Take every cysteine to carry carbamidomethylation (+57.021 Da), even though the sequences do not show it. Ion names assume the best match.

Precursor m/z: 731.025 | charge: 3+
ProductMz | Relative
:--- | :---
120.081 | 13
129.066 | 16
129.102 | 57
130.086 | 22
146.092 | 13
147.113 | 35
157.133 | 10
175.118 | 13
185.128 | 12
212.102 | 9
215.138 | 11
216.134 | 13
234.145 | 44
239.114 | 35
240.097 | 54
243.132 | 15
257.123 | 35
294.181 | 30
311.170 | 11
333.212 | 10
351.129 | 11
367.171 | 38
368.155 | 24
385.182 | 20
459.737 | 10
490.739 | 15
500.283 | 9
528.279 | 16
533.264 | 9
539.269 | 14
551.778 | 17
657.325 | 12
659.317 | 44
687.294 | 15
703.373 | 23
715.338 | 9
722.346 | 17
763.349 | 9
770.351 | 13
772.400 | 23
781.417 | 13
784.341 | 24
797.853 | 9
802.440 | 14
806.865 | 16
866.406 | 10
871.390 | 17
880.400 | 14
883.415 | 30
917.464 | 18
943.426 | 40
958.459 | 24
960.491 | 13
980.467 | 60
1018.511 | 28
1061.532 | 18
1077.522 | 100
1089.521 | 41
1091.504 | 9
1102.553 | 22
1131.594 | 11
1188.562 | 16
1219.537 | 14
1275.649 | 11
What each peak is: 120.08 (immonium F); 129.10 (y1-H2O+); 130.09 (y1-NH3+); 147.11 (y1+); 216.13 (y2-H2O+); 234.15 (y2+); 333.21 (y3+); 459.74 (y8++); 500.28 (a4+); 528.28 (b4+); 551.78 (y10++); 659.32 (b5+); 763.35 (b13++); 772.40 (b6+); 797.85 (b14-H2O++); 806.87 (b14++); 871.39 (b15-H2O++); 880.40 (b15++); 1061.53 (a9+); 1089.52 (b9+); 1102.55 (y10+)
Proposed sequence: REEIMITSEPSHDSFVVSK
Chance of being right: 99%
Molecular formula: C94H151N25O33S; Calculated mass: 2190.0627 Da; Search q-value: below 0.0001; From protein: Testicular spindle-associated protein SHCBP1L (Shcbp1l, Q3TTP0); Organism: Mus musculus; Measured neutral mass: 2190.053 Da
Further peaks fit a co-eluting peptide: QQQPPPETFDFK/2 at m/z 731.35, with 257.12 (b2+); 294.18 (y2+); 385.18 (b3+); 657.33 (y5+); 883.42 (y7+); 980.47 (y8+); 1077.52 (y9+)

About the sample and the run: The biological material was derived from Mus musculus. Conditions of this sample: material: male germ cells; time: round spermatids; fraction: fraction 1. Protease: trypsin. Data were collected with HCD fragmentation on Q Exactive HF.